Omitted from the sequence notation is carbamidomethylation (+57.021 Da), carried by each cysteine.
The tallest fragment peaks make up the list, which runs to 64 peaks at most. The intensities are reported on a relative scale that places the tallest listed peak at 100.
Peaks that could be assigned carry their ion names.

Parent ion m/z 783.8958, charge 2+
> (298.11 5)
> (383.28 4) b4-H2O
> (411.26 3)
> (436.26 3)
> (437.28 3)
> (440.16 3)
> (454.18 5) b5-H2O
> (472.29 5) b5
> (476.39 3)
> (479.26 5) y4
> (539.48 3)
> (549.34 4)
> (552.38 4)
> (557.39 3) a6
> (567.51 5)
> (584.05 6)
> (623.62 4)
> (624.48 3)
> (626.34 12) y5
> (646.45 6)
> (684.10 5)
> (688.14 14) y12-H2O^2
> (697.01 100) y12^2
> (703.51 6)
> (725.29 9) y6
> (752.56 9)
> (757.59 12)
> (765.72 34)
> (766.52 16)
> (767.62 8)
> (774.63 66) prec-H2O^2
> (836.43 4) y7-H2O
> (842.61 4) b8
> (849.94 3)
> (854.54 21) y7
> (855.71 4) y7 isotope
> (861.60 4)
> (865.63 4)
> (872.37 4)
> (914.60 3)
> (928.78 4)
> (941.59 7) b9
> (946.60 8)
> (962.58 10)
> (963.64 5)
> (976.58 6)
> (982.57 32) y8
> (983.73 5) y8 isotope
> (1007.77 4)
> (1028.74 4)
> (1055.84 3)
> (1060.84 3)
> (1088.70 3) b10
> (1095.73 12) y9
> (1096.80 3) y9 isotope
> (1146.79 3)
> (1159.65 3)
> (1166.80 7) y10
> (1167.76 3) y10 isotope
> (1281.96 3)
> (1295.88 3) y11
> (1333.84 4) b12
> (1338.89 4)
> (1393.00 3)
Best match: SSPEAIKEVFNMSK (prob. 99%)
Chemical formula: C68H111N17O23S; Matched intensity: 60%; Backbone bonds with an ion: 10 of 13; From protein: Conserved virulence factor B (cvfB, Q99U93); Organism: Staphylococcus aureus

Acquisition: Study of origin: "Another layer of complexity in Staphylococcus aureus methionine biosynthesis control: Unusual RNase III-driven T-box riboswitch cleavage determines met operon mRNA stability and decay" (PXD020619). organism=Staphylococcus aureus subsp. aureus str. Newman. The sample: strain: Newman; material: cells; medium: chemically defined medium without methionine; treatment: methionine addition after methionine deprivation; dose: 10 mM methionine. Digestion was done with trypsin. Fragment m/z values are accurate only to about 0.5.